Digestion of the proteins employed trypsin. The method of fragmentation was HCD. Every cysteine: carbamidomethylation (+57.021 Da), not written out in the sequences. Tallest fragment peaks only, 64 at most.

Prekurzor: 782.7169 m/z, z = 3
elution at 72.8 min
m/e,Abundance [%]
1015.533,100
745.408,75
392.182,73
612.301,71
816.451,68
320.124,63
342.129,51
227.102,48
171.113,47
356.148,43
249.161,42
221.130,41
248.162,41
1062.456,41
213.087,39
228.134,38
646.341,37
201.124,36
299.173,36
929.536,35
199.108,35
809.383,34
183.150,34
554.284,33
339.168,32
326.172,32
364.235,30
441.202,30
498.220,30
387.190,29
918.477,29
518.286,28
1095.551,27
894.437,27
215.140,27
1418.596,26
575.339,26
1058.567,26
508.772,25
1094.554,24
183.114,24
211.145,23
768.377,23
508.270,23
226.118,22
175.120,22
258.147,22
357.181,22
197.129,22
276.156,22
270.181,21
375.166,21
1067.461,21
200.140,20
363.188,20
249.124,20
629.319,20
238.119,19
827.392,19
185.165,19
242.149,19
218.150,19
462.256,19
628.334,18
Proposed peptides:
* FGDMPQGTLDPEELAVQIEEK (confidence 90%)
Molecular formula: C102H160N24O37S
Error: +8.2 ppm
Explained intensity: 34%
Cleavages seen: 9 of 20
Peak labels: 745.408 y6, 612.301 int(PQGTLD), 816.451 y7, 320.124 b3, 342.129 int(DPE), 356.148 int(PEE), 1062.456 b10, 646.341 y5, 299.173 int(AVQ), 929.536 y8, 326.172 int(LDP), 387.190 y3-18, 518.286 y4, 1058.567 y9, 258.147 y2-18, 276.156 y2, 629.319 y5-17, 628.334 y5-18